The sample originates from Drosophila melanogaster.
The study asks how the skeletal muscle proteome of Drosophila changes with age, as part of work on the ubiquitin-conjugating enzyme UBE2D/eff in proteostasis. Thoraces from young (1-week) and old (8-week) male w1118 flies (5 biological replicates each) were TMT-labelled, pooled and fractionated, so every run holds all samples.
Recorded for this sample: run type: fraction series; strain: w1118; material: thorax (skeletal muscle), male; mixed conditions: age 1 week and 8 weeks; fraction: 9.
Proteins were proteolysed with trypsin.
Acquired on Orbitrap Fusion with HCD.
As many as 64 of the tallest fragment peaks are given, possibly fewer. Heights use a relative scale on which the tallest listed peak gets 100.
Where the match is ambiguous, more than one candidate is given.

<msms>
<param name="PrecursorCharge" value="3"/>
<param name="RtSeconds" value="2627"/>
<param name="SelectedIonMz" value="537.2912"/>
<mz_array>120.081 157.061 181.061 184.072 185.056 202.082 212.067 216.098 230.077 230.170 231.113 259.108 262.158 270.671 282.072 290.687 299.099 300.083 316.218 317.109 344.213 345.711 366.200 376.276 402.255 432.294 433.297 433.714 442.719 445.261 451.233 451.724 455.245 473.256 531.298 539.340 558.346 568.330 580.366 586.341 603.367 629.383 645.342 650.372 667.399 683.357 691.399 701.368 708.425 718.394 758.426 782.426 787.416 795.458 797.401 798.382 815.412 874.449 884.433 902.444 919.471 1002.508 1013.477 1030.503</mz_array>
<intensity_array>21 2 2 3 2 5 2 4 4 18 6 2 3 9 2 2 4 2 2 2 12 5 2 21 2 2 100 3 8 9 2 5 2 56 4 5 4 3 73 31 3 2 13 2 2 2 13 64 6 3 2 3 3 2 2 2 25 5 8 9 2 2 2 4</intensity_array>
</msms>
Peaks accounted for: 433.297 y2, 580.366 y3, 701.368 b4, 473.256 b2, 586.341 b3, 815.412 b5, 120.081 immonium F, 376.276 y1, 230.170 intact tag, 691.399 y4-NH3, 344.213 b1, 445.261 a2, 902.444 b6, 884.433 b6-H2O, 708.425 y4, 874.449 a6, 202.082 int(NS), 216.098 int(SQ), 558.346 a3, 1030.503 b7, 299.099 int(DNS-H2O), 230.077 int(DN), 184.072 int(NS-H2O), 787.416 a5, 568.330 b3-H2O, 1002.508 a7, 683.357 b4-H2O, 317.109 int(DNS), 290.687 y3++, 798.382 b5-NH3, 797.401 b5-H2O, 1013.477 b7-NH3, 795.458 y5, 316.218 a1
Plausible peptides: {"[+229.1629]-NELDNSQFGK[+229.1629]": "very strong"}
PTMs: a TMT 6/10/11-plex tag on the N-terminus and a TMT 6/10/11-plex tag on K10
Chemical formula: C64[13C]8H114N16[15N]2O23
Theoretical neutral mass: 1608.8513 Da
Mass error: +0.3 ppm
Matched intensity: 84%
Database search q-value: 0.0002
Order not shown by the fragments: none